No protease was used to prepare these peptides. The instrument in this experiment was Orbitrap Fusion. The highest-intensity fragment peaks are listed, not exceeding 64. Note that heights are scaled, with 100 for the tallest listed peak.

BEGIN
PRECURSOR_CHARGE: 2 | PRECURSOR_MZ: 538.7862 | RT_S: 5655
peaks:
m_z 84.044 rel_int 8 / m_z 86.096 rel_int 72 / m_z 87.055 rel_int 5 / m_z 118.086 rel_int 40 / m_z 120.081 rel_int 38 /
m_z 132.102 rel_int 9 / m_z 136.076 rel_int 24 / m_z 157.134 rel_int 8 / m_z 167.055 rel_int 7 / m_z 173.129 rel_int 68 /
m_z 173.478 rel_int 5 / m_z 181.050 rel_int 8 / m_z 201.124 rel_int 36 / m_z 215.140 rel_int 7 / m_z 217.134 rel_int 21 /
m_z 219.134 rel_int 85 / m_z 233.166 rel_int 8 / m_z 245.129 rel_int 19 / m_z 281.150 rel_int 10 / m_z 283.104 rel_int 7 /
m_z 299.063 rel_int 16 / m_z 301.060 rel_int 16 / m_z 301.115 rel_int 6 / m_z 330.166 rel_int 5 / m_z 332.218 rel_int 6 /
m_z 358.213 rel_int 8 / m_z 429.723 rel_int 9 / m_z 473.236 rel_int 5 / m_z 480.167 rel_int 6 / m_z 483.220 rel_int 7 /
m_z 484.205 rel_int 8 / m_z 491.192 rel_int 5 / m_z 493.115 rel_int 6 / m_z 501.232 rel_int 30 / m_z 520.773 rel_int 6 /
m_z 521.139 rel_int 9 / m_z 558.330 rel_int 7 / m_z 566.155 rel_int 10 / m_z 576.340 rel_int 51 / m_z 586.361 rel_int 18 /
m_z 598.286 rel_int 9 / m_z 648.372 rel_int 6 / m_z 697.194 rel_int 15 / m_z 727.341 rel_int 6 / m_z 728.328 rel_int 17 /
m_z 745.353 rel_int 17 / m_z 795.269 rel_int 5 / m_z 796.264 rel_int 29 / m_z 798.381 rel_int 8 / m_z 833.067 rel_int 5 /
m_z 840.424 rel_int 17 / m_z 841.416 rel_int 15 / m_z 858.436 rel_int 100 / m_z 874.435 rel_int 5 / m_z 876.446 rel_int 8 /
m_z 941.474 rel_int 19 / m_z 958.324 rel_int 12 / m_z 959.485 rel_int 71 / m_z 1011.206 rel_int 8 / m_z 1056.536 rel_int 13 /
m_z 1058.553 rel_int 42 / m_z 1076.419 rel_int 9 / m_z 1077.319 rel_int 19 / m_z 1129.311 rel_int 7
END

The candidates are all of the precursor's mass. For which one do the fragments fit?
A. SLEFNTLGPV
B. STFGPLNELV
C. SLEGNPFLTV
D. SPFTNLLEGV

SLEGNPFLTV, listed as C. Matches among the b and y ions: 6 for A, 2 for B, 12 for C and 2 for D.

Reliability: high
Assignments: 858.436 -> b8, 219.134 -> y2, 86.096 -> L/I immonium, 959.485 -> b9, 173.129 -> a2, 576.340 -> y5, 118.086 -> y1, 120.081 -> F immonium, 201.124 -> b2, 501.232 -> b5, 217.134 -> internal-PF-CO, 941.474 -> b9-H2O, 245.129 -> internal-PF, 745.353 -> b7, 840.424 -> b8-H2O, 728.328 -> b7-NH3, 841.416 -> b8-NH3, 598.286 -> b6, 358.213 -> internal-PFL, 876.446 -> y8, 84.044 -> E-H2O immonium, 484.205 -> b5-NH3, 558.330 -> y5-H2O, 283.104 -> internal-EGN-H2O, 483.220 -> b5-H2O, 215.140 -> internal-LT, 332.218 -> y3, 727.341 -> b7-H2O, 301.115 -> internal-EGN, 87.055 -> N immonium, 330.166 -> b3, 473.236 -> a5